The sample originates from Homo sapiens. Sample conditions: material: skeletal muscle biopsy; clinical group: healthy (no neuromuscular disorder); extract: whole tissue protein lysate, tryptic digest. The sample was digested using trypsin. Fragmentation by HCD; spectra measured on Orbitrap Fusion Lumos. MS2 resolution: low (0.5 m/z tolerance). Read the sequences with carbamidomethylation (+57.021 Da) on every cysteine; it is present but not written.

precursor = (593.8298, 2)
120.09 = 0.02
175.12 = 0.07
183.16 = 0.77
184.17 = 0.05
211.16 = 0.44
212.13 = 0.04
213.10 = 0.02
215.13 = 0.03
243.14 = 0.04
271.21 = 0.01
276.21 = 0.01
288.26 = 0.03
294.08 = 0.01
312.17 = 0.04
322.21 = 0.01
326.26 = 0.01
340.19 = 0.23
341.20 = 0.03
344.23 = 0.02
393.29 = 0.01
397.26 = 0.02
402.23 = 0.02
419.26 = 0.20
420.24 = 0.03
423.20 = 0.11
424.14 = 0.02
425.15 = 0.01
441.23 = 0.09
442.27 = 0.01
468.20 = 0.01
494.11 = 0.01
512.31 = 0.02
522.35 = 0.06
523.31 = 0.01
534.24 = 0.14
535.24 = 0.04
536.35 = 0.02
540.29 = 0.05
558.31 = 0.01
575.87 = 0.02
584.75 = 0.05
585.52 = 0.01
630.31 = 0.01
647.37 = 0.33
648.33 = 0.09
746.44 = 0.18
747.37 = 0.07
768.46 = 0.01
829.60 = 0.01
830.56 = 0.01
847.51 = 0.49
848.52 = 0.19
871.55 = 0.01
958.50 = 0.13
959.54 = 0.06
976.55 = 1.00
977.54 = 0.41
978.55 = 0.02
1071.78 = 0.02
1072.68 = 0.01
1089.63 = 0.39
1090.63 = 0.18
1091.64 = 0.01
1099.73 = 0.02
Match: PLETVLDMLR - 99%
Chemical formula: C52H91N13O16S
Theoretical neutral mass: 1185.6427 Da
Precursor mass error: +1.9 ppm
Matched intensity: 90%
Cleavages seen: 9 of 9
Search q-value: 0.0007
Source protein: Adenylate kinase isoenzyme 1 (AK1, P00568)
Protein positions: 68-77
Taxon: Homo sapiens
Order not fixed by the main ion series: none
Assigned peaks:
120.09 = 0.02 (?)
175.12 = 0.07 (y1)
183.16 = 0.77 (a2)
184.17 = 0.05 (?)
211.16 = 0.44 (b2)
212.13 = 0.04 (?)
213.10 = 0.02 (?)
215.13 = 0.03 (?)
243.14 = 0.04 (?)
271.21 = 0.01 (?)
276.21 = 0.01 (?)
288.26 = 0.03 (y2)
294.08 = 0.01 (?)
312.17 = 0.04 (a3)
322.21 = 0.01 (?)
326.26 = 0.01 (?)
340.19 = 0.23 (b3)
341.20 = 0.03 (?)
344.23 = 0.02 (?)
393.29 = 0.01 (?)
397.26 = 0.02 (?)
402.23 = 0.02 (y3-NH3)
419.26 = 0.20 (y3)
420.24 = 0.03 (y3 isotope)
423.20 = 0.11 (b4-H2O)
424.14 = 0.02 (b4-H2O isotope)
425.15 = 0.01 (?)
441.23 = 0.09 (b4)
442.27 = 0.01 (b4 isotope)
468.20 = 0.01 (?)
494.11 = 0.01 (?)
512.31 = 0.02 (a5)
522.35 = 0.06 (b5-H2O)
523.31 = 0.01 (b5-H2O isotope)
534.24 = 0.14 (y4)
535.24 = 0.04 (y4 isotope)
536.35 = 0.02 (?)
540.29 = 0.05 (b5)
558.31 = 0.01 (?)
575.87 = 0.02 (?)
584.75 = 0.05 (prec-H2O++)
585.52 = 0.01 (?)
630.31 = 0.01 (?)
647.37 = 0.33 (y5)
648.33 = 0.09 (y5 isotope)
746.44 = 0.18 (y6)
747.37 = 0.07 (y6 isotope)
768.46 = 0.01 (b7)
829.60 = 0.01 (?)
830.56 = 0.01 (?)
847.51 = 0.49 (y7)
848.52 = 0.19 (y7 isotope)
871.55 = 0.01 (?)
958.50 = 0.13 (y8-H2O)
959.54 = 0.06 (?)
976.55 = 1.00 (y8)
977.54 = 0.41 (y8 isotope)
978.55 = 0.02 (?)
1071.78 = 0.02 (?)
1072.68 = 0.01 (?)
1089.63 = 0.39 (y9)
1090.63 = 0.18 (y9 isotope)
1091.64 = 0.01 (?)
1099.73 = 0.02 (?)